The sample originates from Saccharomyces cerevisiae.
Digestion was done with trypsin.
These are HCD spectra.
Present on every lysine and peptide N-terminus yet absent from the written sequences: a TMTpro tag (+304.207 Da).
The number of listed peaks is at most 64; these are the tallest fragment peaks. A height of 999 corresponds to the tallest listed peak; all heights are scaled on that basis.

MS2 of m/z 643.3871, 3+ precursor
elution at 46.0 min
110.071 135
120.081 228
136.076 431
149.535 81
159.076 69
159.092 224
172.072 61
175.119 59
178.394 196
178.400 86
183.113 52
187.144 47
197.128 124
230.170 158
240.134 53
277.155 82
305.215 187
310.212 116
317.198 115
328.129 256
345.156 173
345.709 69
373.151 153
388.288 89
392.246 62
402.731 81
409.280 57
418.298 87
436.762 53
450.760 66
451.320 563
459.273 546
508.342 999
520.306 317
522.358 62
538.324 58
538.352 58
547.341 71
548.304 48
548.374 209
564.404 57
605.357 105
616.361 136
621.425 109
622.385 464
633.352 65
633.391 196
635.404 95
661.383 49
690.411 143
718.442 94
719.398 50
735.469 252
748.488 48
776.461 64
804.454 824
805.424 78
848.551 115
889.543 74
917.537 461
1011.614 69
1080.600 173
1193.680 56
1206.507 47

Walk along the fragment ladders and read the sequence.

The precursor sits at m/z 643.3871 with charge 3+, so the neutral mass is 1927.139 Da.

For the y series, read from the C-terminus and start from water plus a proton (19.018):
y1 451.320: +432.302 = K(+304.21)
y2 508.342: +57.022 = G
y3 622.385: +114.043 = N
y4 735.469: +113.084 = L/I
y5 848.551: +113.082 = L/I
y6 1011.614: +163.063 = Y
Spacing between the final y ion and MH+: 916.53 = a gap (residues unknown)

Here is the b series, read from the N-terminus and starting from a proton (1.007):
b1 392.246: +391.239 = S with the terminal +304.21
b2 520.306: +128.060 = Q
b3 633.391: +113.085 = L/I
b4 690.411: +57.020 = G
b5 804.454: +114.043 = N
b6 917.537: +113.083 = L/I
b7 1080.600: +163.063 = Y
b8 1193.680: +113.080 = L/I

SQIGNIYLLNGK matches; calculated mass 1927.139 Da. The mass differences alone cannot distinguish L from I.

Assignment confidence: firm
Identified fragments: y2 (508.342), b5 (804.454), y1 (451.320), y3 (622.385), b6 (917.537), imm(Y) (136.076), b2 (520.306), y4 (735.469), b3 (633.391), cleaved tag (305.215), b7 (1080.600), b4 (690.411), b3-17 (616.361), y5 (848.551), y3-17 (605.357), y4-17 (718.442), internal IY (277.155), a6 (889.543), y6 (1011.614), a5 (776.461), b1 (392.246), internal GN (172.072), b8 (1193.680)